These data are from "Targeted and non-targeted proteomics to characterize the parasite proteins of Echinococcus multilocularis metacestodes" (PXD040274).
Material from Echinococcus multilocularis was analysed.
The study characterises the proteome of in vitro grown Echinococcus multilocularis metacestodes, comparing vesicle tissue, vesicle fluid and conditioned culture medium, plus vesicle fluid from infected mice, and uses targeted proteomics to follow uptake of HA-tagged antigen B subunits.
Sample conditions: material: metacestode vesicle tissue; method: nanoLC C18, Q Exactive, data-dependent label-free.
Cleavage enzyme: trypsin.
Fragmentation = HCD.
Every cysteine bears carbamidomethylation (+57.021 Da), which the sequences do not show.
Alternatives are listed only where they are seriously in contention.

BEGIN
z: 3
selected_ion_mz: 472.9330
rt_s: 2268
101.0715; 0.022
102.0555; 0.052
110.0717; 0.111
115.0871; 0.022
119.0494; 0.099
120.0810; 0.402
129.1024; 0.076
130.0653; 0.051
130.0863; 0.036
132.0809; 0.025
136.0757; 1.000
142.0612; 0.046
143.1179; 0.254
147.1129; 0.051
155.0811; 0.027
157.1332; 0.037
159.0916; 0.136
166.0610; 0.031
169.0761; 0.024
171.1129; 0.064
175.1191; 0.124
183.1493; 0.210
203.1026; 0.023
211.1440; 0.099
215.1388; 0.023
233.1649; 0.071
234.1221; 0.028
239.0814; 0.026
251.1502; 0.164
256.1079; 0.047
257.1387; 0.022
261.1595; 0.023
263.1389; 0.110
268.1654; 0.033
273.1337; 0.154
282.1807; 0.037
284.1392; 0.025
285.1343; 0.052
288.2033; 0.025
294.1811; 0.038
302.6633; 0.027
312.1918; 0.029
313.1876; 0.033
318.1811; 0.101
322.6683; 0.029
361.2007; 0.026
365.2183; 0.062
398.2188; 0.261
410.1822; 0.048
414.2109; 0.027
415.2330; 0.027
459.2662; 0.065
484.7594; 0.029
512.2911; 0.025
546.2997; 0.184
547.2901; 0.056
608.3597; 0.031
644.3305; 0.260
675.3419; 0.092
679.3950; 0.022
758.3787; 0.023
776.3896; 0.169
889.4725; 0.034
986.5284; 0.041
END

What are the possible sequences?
{"GLFIPITESGNIR": "firm, 99%"}

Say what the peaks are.
immonium E 102.0555, immonium F 120.0810, a2 143.1179, b2 171.1129, y1 175.1191, y2 288.2033, internal PIT-H2O 294.1811, internal PIT 312.1918, b3 318.1811, y4 459.2662, y9-H2O²⁺ 484.7594, y5 546.2997, y6 675.3419, y7-H2O 758.3787, y7 776.3896, y8 889.4725, y9 986.5284

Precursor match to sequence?
The m/z calculates to 472.9330, so the error is -0.1 ppm.